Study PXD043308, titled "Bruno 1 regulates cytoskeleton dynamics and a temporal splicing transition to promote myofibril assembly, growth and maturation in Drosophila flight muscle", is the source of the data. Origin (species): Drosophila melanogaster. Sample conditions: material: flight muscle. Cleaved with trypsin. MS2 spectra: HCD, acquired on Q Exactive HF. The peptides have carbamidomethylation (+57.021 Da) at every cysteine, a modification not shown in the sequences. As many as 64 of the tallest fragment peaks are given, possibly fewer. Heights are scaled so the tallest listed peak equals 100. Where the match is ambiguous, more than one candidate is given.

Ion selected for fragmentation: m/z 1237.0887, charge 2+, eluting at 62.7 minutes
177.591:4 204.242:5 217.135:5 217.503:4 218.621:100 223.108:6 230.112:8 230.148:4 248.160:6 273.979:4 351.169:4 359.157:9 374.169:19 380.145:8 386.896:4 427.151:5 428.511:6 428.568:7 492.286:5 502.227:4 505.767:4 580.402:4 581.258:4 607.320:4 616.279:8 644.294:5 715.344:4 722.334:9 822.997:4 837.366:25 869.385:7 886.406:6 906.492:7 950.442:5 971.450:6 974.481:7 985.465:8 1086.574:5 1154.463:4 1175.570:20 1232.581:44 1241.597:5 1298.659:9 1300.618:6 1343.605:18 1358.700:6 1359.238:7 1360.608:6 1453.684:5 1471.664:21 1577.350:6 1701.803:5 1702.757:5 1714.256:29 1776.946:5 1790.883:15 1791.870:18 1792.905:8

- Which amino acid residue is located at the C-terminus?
  Lysine, i.e. K.

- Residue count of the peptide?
  22 residues long.

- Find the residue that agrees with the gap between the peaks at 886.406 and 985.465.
  They sit 99.059 apart, and that matches valine (V) (residue mass 99.068).

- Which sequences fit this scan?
  VGNPFEQNVQQGPQIDDDMLTK, 99%

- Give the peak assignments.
  - y2-H2O+, 230.148
- y2+, 248.160
- b4-NH3+, 351.169
- int PFE, 374.169
- y4+, 492.286
- int PFEQ, 502.227
- y5+, 607.320
- b6+, 644.294
- int PFEQNV, 715.344
- y6+, 722.334
- y7+, 837.366
- b8-NH3+, 869.385
- b8+, 886.406
- y8+, 950.442
- y17-NH3++, 971.450
- b9+, 985.465
- y10+, 1175.570
- y11+, 1232.581
- b11+, 1241.597
- y12-NH3+, 1343.605
- y13-NH3+, 1471.664
- y15+, 1701.803

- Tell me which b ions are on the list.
  b6, b8, b9 and b11.

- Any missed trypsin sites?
  None were missed.

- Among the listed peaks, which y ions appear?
  y2, y4, y5, y6, y7, y8, y10, y11 and y15.

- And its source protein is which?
  Uncharacterized protein, isoform B (CT19744, A0A0B4K6I6), residues 343 to 364; number of other genes with the same peptide: 2.